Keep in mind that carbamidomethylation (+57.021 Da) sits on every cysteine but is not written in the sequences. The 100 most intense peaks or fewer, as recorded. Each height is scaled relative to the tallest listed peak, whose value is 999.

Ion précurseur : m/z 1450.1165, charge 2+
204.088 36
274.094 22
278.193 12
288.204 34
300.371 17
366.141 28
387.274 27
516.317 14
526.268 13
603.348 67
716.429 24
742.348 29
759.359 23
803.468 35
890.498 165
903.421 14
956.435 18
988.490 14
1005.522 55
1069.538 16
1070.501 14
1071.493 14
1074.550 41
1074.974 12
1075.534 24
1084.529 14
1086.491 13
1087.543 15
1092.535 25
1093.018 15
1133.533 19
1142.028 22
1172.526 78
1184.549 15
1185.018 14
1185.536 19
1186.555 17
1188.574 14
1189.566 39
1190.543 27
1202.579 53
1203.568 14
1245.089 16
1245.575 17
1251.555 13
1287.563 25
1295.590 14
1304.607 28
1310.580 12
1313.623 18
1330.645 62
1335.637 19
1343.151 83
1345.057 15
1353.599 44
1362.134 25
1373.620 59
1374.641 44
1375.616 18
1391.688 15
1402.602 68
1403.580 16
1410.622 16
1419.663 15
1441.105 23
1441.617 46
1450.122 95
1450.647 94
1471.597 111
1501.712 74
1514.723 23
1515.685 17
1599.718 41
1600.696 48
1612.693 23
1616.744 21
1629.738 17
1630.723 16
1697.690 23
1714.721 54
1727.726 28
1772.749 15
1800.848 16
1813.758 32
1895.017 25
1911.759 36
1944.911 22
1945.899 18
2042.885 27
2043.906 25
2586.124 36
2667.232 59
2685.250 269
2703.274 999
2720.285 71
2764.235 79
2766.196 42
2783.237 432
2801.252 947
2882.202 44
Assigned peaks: y2+ (288.204) | y3+ (387.274) | y4+ (516.317) | b5-H2O+ (526.268) | y5+ (603.348) | y6+ (716.429) | b7-NH3+ (742.348) | b7+ (759.359) | y7+ (803.468) | y8+ (890.498) | b9+ (903.421) | b10-H2O+ (956.435) | y9-NH3+ (988.490) | y9+ (1005.522) | b11-H2O+ (1069.538) | b11-NH3+ (1070.501) | y10-H3PO4+ (1074.550) | b11+ (1087.543) | y10+ (1172.526) | b12-H2O+ (1184.549) | b12-NH3+ (1185.536) | y11-H3PO4+ (1189.566) | b12+ (1202.579) | y11+ (1287.563) | y12-H3PO4+ (1304.607) | b13-NH3+ (1313.623) | precursor-H2O++ (1441.105) | precursor-NH3++ (1441.617) | precursor++ (1450.122) | y13-H3PO4+ (1471.597) | b15-H3PO4+ (1514.723) | y14-H3PO4+ (1599.718) | b15+ (1612.693) | b16-H3PO4+ (1629.738) | y14+ (1697.690) | y15-H3PO4+ (1714.721) | b16+ (1727.726) | b18-H3PO4+ (1911.759) | y19-H3PO4+ (2042.885)
Interpretation: LTSNQSQGSALDKS(ph)DDS(ph)DSSLSEVLR
Certainty: 0.99
Monoisotopic mass: 2898.2169 Da | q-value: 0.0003 | Protein's organism: Homo sapiens | Measured neutral mass: 2898.218 Da

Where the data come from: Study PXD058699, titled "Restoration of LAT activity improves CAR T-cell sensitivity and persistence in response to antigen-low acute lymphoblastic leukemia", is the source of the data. The sample was sourced from Homo sapiens. The sample was digested using trypsin. The mass spectrometer used for acquisition was Q Exactive HF-X. Fragment m/z values are singly charged equivalents where a charge could be assigned, and as recorded otherwise.